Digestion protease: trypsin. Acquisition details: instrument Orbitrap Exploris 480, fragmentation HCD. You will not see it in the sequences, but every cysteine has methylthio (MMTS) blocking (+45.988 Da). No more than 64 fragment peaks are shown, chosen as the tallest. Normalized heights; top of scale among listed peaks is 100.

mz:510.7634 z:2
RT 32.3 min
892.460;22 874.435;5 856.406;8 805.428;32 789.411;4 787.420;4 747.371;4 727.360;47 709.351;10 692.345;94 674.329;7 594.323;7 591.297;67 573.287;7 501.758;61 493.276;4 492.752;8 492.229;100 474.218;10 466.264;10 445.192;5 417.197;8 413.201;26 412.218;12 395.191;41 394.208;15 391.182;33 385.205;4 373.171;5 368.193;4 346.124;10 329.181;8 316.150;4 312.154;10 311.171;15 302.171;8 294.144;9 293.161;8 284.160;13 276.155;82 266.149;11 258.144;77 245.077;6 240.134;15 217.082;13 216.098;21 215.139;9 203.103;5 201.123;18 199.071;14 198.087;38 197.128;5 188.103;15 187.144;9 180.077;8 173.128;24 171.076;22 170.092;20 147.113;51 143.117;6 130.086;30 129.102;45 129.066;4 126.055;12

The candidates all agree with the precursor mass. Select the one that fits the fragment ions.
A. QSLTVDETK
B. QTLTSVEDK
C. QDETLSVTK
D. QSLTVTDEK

D, QSLTVTDEK. Matching b and y ions: 8 for A, 3 for B, 2 for C and 10 for D.

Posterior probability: 99%
Fragment assignments: y1-H2O+ at 129.102; y1-NH3+ at 130.086; y1+ at 147.113; internal SL-CO at 173.128; internal LT-CO at 187.144; a2+ at 188.103; internal LT-H2O at 197.128; b2-H2O+ at 198.087; b2-NH3+ at 199.071; internal SL at 201.123; internal LT at 215.139; b2+ at 216.098; internal TD at 217.082; internal DE at 245.077; y2-H2O+ at 258.144; y2+ at 276.155; internal SLT-H2O at 284.160; internal SLT at 302.171; b3-H2O+ at 311.171; b3-NH3+ at 312.154; internal VTD at 316.150; b3+ at 329.181; internal TDE at 346.124; y3-H2O+ at 373.171; y3+ at 391.182; b4-H2O+ at 412.218; b4-NH3+ at 413.201; internal TVTD at 417.197; internal VTDE at 445.192; y4-H2O+ at 474.218; y4+ at 492.229; p-H2O++ at 501.758; y5-H2O+ at 573.287; y5+ at 591.297; y6-H2O+ at 674.329; y6+ at 692.345; b7-H2O+ at 727.360; y7-H2O+ at 787.420; y7+ at 805.428; b8-H2O+ at 856.406; y8+ at 892.460